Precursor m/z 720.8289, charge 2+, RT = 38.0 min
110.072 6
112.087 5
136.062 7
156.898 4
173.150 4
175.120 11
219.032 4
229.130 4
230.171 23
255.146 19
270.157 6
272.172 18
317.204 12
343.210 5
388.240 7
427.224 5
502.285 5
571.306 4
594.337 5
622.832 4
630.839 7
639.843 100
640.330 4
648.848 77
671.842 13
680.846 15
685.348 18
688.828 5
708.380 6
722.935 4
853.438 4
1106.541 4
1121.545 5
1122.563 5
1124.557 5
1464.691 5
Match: (tmt)-SANS(ph)NPAM(ox)APR - confident, 99%
Chemical formula: C52[13C]4H95N17[15N]O22PS; Monoisotopic mass: 1439.6431 Da; Mass error: +0.1 ppm; Explained intensity: 37%; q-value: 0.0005; Source protein: Somatostatin (Sst, P60041); Neutral mass: 1439.643 Da
Fragment annotation: 175.120 (y1), 272.172 (y2), 343.210 (y3), 317.204 (b1), 388.240 (b2), 502.285 (b3), 255.146 (y2-NH3), 594.337 (y6-CH4SO), 708.380 (y7-CH4SO), 571.306 (b4-H3PO4), 685.348 (b5-H3PO4), 853.438 (b7-H3PO4), 671.842 (precursor-H3PO4++), 688.828 (precursor-CH4SO++), 112.087 (R-NH3 immonium), 230.171 (intact tag)

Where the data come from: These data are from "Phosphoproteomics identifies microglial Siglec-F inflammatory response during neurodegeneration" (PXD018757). Sample source (organism): Mus musculus. Recorded for this sample: method: TMT labelled, phosphopeptide enrichment, LC-MS/MS. The peptides come from proteins digested with trypsin. The data were collected using HCD fragmentation.